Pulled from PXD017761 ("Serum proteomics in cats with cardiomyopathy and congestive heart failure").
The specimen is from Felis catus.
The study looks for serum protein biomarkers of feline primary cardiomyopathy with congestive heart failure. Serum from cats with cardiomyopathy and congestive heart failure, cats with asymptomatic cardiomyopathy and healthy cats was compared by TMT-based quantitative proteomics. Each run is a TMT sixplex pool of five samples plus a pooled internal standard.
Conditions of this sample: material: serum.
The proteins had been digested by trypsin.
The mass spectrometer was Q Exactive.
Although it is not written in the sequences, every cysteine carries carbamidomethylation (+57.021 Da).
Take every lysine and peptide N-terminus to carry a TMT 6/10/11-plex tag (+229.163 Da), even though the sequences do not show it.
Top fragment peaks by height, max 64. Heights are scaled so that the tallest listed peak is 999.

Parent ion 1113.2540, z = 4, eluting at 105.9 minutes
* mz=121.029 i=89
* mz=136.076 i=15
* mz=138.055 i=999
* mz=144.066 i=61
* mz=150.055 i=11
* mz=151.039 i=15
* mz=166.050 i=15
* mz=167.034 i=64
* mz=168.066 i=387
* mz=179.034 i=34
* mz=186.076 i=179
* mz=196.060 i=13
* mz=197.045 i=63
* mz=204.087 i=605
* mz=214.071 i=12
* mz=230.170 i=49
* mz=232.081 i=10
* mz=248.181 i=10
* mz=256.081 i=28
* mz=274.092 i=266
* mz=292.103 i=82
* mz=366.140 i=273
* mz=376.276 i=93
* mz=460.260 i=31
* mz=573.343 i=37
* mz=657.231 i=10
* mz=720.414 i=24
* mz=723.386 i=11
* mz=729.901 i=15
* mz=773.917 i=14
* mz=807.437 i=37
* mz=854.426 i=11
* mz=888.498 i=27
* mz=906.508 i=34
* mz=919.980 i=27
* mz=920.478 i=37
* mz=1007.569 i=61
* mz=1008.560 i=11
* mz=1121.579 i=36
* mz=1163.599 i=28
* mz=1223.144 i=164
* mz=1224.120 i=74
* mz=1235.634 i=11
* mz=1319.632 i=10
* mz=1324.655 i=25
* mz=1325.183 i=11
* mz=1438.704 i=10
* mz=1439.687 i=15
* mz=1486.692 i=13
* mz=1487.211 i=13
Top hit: ETLFSVTPGLNMTMDK plus an N-glycan near 2206 Da; its composition is open, taking the precursor as the M+2 isotope peak
Estimated probability: 0.90
Alternative assignments: none close
Precursor neutral mass: 4448.987 Da
Interpreted peaks: 376.276 (y(1)); 723.386 (y(4)); 854.426 (y(5)); 1235.634 (y(9)); 460.260 (b(2)); 573.343 (b(3)); 720.414 (b(4)); 807.437 (b(5)); 906.508 (b(6)); 1007.569 (b(7)); 1319.632 (y(10)-NH3); 888.498 (b(6)-H2O); 138.055 (oxonium HexNAc fragment); 144.066 (oxonium HexNAc fragment); 168.066 (oxonium HexNAc-2H2O); 186.076 (oxonium HexNAc-H2O); 204.087 (oxonium HexNAc); 274.092 (oxonium NeuAc-H2O); 292.103 (oxonium NeuAc); 366.140 (oxonium HexHexNAc); 657.231 (oxonium HexHexNAcNeuAc); 1121.579 (Y0++); 1223.144 (Y1++); 1324.655 (Y2++); 230.170 (whole tag)